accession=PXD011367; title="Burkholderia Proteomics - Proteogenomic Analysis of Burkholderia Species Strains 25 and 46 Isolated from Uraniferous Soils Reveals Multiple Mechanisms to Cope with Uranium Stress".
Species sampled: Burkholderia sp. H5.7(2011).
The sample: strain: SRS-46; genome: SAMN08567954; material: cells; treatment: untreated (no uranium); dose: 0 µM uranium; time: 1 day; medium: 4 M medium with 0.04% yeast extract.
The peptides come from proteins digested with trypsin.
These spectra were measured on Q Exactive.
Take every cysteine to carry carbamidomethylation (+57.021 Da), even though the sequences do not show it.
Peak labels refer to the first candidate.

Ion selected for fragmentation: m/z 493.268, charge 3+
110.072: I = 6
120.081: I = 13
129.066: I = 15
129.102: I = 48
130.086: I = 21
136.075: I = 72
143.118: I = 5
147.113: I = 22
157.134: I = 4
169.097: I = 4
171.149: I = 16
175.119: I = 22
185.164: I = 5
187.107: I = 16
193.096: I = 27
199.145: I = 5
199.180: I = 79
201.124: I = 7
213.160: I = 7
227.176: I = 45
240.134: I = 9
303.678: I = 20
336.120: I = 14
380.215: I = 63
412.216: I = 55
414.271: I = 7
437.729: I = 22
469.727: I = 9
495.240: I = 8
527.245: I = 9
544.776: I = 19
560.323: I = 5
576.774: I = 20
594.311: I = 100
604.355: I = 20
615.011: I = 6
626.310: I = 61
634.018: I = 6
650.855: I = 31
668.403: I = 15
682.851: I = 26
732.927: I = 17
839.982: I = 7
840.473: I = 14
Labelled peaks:
175.119	y1 +R
412.216	y6^2
469.727	y7^2 +D
527.245	y8^2 +D
576.774	y9^2 +V
626.310	y10^2 +V
682.851	y11^2 +L
227.176	b2 +IL
380.215	y6-CH4SO^2
437.729	y7-CH4SO^2
495.240	y8-CH4SO^2
544.776	y9-CH4SO^2
594.311	y10-CH4SO^2
650.855	y11-CH4SO^2
199.180	a2
120.081	F immonium
Best hit: ILVVDDFPTM(ox)RR [near certain]
Modified residues: oxidation on M10; Molecular formula: C65H108N18O19S; Monoisotopic mass: 1476.7759 Da; Explained intensity: 58%; Precursor neutral mass: 1476.782 Da